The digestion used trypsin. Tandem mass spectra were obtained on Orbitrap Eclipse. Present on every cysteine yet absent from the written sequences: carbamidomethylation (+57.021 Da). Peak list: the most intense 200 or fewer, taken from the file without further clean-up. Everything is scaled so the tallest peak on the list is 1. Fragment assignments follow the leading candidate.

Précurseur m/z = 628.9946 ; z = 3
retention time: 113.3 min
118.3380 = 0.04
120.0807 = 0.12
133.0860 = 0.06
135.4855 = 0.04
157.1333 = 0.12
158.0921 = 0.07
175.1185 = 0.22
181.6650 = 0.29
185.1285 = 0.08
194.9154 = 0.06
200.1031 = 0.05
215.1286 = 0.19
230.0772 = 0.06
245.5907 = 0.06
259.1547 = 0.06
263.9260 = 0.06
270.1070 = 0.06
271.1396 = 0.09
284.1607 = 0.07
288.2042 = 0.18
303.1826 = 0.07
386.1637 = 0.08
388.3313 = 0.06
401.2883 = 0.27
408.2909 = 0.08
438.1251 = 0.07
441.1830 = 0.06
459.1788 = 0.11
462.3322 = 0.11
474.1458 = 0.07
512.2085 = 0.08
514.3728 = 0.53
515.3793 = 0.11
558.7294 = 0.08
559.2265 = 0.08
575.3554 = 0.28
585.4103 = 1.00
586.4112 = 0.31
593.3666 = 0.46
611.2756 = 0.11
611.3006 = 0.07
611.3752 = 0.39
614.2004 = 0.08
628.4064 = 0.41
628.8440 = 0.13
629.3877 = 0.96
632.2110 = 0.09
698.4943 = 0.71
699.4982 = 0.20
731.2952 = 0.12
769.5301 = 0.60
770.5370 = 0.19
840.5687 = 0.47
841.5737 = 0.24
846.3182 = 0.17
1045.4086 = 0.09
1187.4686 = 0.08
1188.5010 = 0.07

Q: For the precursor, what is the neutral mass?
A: Applying (m/z − 1.00728) × 3 yields 1883.962 Da.

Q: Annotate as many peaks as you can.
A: 157.1333 [internal-AL-CO] | 158.0921 [y1-NH3] | 175.1185 [y1] | 185.1285 [internal-AL] | 200.1031 [internal-AQ] | 230.0772 [b3] | 271.1396 [internal-AQA] | 288.2042 [y2] | 401.2883 [y3] | 474.1458 [b5] | 514.3728 [y4] | 515.3793 [y4 iso1] | 585.4103 [y5] | 586.4112 [y5 iso1] | 614.2004 [b7-H2O] | 632.2110 [b7] | 698.4943 [y6] | 699.4982 [y6 iso1] | 769.5301 [y7] | 770.5370 [y7 iso1] | 840.5687 [y8] | 841.5737 [y8 iso1] | 846.3182 [b9] | 1045.4086 [b11]

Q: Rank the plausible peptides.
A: GGDDESAVDAQAALALLLR [0.99]

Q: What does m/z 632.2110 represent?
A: The identity of the m/z 632.2110 peak is b7: the first 7 residues (GGDDESA), charge 1+.

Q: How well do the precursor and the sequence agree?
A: Calc. m/z 628.9936, error +1.6 ppm.

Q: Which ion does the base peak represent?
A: m/z 585.4103 is identified as y5, representing the last 5 residues (ALLLR), charge 1+.

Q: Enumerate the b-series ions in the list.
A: b3, b5, b7, b9 and b11.